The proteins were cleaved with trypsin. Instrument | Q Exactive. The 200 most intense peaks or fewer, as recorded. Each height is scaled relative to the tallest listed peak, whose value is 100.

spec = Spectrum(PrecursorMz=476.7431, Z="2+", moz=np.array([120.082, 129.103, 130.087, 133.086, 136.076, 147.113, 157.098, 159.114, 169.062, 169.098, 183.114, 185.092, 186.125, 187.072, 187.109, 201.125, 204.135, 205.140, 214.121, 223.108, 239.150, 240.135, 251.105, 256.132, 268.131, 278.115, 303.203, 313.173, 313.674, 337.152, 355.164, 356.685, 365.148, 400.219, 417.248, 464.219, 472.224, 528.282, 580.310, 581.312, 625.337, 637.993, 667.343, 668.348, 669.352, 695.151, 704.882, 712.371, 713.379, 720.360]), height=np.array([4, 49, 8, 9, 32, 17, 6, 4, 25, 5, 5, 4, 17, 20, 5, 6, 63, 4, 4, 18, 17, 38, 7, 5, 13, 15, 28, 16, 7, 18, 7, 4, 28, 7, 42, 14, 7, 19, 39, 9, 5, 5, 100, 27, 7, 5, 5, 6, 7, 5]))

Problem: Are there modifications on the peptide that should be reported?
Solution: Modifications to report: none.

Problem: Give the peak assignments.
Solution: y1+ = 147.113; y2+ = 204.135; y3+ = 303.203; y4+ = 417.248; y5+ = 580.310; y6+ = 667.343; b2+ = 187.072; y1-H2O+ = 129.103; y1-NH3+ = 130.087; y2-H2O+ = 186.125; y2-NH3+ = 187.109; y4-NH3+ = 400.219; b2-H2O+ = 169.062; b3-H2O+ = 268.131; b4-H2O+ = 355.164; internal GV = 157.098; internal NV = 214.121; internal SY-CO = 223.108; internal SY = 251.105; internal YN = 278.115; internal SYN = 365.148; internal VSYN = 464.219; Y immonium = 136.076; y2+ isotope = 205.140; y5+ isotope = 581.312; y6+ isotope = 668.348; y6+ 2nd isotope = 669.352

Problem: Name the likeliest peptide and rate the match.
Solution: EGVSYNVGK 0.99

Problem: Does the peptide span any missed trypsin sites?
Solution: None present.

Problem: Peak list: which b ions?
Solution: b2.

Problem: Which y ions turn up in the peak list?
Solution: y1, y2, y3, y4, y5 and y6.